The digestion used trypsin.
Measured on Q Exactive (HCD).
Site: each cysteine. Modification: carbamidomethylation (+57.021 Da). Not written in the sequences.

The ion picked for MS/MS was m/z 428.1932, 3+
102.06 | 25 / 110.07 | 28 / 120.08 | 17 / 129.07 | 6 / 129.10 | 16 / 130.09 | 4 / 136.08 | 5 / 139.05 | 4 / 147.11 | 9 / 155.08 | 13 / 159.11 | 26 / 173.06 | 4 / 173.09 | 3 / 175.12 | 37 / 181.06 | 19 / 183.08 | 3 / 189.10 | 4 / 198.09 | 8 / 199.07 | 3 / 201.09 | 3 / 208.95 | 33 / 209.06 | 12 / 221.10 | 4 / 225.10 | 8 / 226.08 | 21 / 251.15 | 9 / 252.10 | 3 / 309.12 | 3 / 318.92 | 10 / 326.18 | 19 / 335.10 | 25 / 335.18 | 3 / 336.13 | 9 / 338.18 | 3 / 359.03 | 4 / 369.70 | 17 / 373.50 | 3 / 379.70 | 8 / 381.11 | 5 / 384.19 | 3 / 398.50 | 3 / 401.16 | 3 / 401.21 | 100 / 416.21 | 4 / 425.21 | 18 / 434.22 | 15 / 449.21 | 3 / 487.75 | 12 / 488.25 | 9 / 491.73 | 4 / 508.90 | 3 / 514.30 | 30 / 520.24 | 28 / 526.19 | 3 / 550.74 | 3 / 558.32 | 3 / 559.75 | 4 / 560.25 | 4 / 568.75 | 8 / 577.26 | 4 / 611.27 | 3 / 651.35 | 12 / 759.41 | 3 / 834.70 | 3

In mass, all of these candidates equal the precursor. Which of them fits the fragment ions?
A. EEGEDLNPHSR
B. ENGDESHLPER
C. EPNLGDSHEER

Choice B, ENGDESHLPER. Number of matched b and y ions: 2 for A, 10 for B and 2 for C.

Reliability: 99%
What each peak is: {"y1": 175.12, "y3": 401.21, "y4": 514.30, "y5": 651.35, "y5++": 326.18, "y6++": 369.70, "y7++": 434.22, "y8++": 491.73, "y9++": 520.24, "y10++": 577.26, "y3-NH3": 384.19, "y7-H2O++": 425.21, "y10-NH3++": 568.75, "b2-H2O": 226.08, "a1": 102.06, "internal-GD": 173.06, "internal-SH": 225.10, "internal-HL": 251.15, "internal-SHL": 338.18, "immonium H": 110.07}